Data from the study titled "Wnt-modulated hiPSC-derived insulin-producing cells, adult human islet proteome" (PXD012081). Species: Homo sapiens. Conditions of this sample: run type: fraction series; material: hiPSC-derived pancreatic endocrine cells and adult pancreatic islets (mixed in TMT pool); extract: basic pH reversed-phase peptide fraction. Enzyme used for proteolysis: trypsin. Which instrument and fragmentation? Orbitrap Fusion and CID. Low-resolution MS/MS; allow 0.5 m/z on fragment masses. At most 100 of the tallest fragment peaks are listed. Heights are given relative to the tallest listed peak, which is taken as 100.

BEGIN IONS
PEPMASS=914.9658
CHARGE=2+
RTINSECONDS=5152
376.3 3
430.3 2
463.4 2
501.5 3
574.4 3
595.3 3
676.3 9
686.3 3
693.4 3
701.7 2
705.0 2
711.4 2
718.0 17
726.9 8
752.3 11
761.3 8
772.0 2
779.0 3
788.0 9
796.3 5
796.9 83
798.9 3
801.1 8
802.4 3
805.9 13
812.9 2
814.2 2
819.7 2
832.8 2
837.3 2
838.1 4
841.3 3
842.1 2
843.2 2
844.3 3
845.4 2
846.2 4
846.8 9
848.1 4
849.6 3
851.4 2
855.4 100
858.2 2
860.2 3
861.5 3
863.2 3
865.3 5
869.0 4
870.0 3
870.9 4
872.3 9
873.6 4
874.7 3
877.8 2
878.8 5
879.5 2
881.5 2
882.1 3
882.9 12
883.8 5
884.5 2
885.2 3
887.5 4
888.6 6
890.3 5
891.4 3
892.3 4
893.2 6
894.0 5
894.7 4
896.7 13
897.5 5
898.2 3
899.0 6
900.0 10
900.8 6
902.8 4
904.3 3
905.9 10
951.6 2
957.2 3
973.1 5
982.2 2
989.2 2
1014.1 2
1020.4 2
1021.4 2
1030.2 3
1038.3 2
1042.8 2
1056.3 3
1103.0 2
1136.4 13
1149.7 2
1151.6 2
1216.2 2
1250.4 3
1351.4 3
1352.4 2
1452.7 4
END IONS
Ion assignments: 957.2 -> y9; 686.3 -> b6; 872.3 -> b7; 1136.4 -> b9; 1250.4 -> b10; 1351.4 -> b11; 1452.7 -> b12; 844.3 -> a7; 905.9 -> parent-H2O(2+); 1352.4 -> b11+i
Proposed sequence: (tmt)-TVAGGAWTYNTTSAVT [probable]
Mods: a TMT 6/10/11-plex tag on the N-terminus; Formula: C78[13C]4H126N19[15N]O27; Precursor mass error: -1.9 ppm; Explained intensity: 9%; Bonds covered: 6 of 15; Source protein: Large ribosomal subunit protein eL43 (RPL37A, P61513); Protein positions: 63-78; Species: Homo sapiens; Residues whose order the peaks leave open: T1-A6, T8-Y9, S13-T16